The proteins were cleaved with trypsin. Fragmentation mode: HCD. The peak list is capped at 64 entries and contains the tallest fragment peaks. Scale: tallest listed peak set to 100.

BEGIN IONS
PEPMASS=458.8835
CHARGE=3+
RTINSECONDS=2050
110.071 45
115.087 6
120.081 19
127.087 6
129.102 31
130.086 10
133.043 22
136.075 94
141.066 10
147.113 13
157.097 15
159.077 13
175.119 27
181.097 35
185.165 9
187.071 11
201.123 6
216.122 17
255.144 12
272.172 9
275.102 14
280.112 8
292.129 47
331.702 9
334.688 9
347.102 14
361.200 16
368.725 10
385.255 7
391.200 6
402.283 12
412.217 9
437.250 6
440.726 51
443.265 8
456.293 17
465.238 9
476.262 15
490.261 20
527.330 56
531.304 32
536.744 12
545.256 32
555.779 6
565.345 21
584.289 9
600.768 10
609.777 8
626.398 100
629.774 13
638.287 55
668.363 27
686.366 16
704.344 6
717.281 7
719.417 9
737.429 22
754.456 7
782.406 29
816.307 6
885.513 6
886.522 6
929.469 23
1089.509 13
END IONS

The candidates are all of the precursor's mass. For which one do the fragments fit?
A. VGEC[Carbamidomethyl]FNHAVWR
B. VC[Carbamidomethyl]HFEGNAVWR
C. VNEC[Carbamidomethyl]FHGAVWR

A - VGEC[Carbamidomethyl]FNHAVWR. Matched b and y ion counts: 14 for A, 5 for B and 5 for C.

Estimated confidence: 0.99
Annotated peaks: imm(H) = 110.071 | imm(F) = 120.081 | a2 = 129.102 | imm(C(cam)) = 133.043 | b2 = 157.097 | y1 = 175.119 | y5++ = 334.688 | int(GEC[Carbamidomethyl]) = 347.102 | y2 = 361.200 | y7++ = 465.238 | y4 = 531.304 | y8-NH3++ = 536.744 | y8++ = 545.256 | b10++ = 600.768 | y9++ = 609.777 | y10-NH3++ = 629.774 | y10++ = 638.287 | y5 = 668.363 | y6 = 782.406 | y7 = 929.469 | y8 = 1089.509